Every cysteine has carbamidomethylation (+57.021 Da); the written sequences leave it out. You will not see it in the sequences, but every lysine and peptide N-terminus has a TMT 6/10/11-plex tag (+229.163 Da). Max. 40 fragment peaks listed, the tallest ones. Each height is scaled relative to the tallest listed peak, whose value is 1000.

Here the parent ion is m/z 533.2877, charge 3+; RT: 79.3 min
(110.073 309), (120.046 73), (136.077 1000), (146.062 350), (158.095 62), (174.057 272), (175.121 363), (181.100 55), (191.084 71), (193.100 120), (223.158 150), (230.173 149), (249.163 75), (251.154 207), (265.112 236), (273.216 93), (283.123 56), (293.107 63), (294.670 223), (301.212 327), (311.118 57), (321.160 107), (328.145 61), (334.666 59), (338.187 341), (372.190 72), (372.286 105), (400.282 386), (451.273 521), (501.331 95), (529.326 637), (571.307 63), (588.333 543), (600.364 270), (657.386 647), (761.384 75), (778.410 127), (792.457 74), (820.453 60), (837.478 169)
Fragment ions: 175.12 y1 +R, 338.19 y2 +Y, 451.27 y3 +L, 588.33 y4 +H, 294.67 y4^2, 778.41 y5 +W[Trp->Kynurenin], 301.21 b1 +A, 400.28 b2 +V, 529.33 b3 +E, 600.36 b4 +A, 657.39 b5 +G, 820.45 b6 +Y, 158.10 y1-NH3, 321.16 y2-NH3, 571.31 y4-NH3, 761.38 y5-NH3, 273.22 a1, 372.29 a2, 501.33 a3, 792.46 a6, 223.16 int(HL-CO), 251.15 int(HL), 328.15 int(W[Trp->Kynurenin]H), 110.07 imm H, 136.08 imm Y, 230.17 tag ion
Best match: AVEAGYW[Trp->Kynurenin]HLYR, 90%
Intensity explained: 80% | Bond coverage: 10 of 10 | Source protein: Pyruvate:ferredoxin oxidoreductase (Dhaf_0054, B8FY18) | Protein positions: 1094-1104 | Taxon: Desulfitobacterium hafniense | Neutral mass: 1596.841 Da | Order taken from the database: none

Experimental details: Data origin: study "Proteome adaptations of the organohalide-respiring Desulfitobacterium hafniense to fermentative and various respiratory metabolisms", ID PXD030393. Taxonomy: Desulfitobacterium hafniense DCB-2. Sample details: strain: DCB-2; material: cells; extract: OFF-Gel peptide fraction; fraction: 09. The proteins were cleaved with trypsin. Instrument: Orbitrap Fusion Lumos, HCD.